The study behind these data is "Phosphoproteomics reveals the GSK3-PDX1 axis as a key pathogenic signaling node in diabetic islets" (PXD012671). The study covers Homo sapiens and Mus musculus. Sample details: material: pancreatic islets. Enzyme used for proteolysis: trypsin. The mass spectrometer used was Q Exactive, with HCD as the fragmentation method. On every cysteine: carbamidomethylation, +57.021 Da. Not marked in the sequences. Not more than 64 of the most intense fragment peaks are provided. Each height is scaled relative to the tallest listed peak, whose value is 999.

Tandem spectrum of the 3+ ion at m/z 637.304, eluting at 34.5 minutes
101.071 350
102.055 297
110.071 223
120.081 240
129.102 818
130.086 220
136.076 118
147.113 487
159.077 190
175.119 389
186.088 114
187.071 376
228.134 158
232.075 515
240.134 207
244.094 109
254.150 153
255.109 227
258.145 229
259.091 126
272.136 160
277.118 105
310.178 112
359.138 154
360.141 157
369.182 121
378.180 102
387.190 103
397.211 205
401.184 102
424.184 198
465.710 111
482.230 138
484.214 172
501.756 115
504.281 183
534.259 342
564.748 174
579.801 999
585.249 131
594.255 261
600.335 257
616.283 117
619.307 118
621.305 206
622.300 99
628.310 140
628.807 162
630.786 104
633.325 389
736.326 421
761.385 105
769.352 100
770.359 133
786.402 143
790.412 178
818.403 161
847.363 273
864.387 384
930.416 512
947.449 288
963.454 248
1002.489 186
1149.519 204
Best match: KEEFVQGEVQDSHSYK [99%]
Modified residues: none; Chemical formula: C83H124N22O30; Calculated mass: 1908.8854 Da; Intensity explained: 63%; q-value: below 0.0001; Protein: Vesicular glutamate transporter 2 (SLC17A6, Q9P2U8); Position in protein: 561-576; Taxon: Homo sapiens; Residues whose order the peaks leave open: K1-E2, S12-H13
Explained peaks: imm. Q 101.07, imm. E 102.06, imm. H 110.07, imm. F 120.08, y1-H2O 129.10, y1-NH3 130.09, imm. Y 136.08, y1 147.11, int GE-CO 159.08, int QG 186.09, int GE 187.07, int VQ 228.13, b2-H2O 240.13, int QD 244.09, b2 258.15, int EE 259.09, int EF 277.12, y2 310.18, b3-H2O 369.18, b3 387.19, y3 397.21, y7-NH3^2 424.18, b8-NH3^2 465.71, y8^2 482.23, b4 534.26, y5 621.31, y11-NH3^2 630.79, b5 633.33, y6 736.33, b6 761.39, a7 790.41, b7 818.40, y7-NH3 847.36, y7 864.39, b8-NH3 930.42, b8 947.45, y8 963.45, y10 1149.52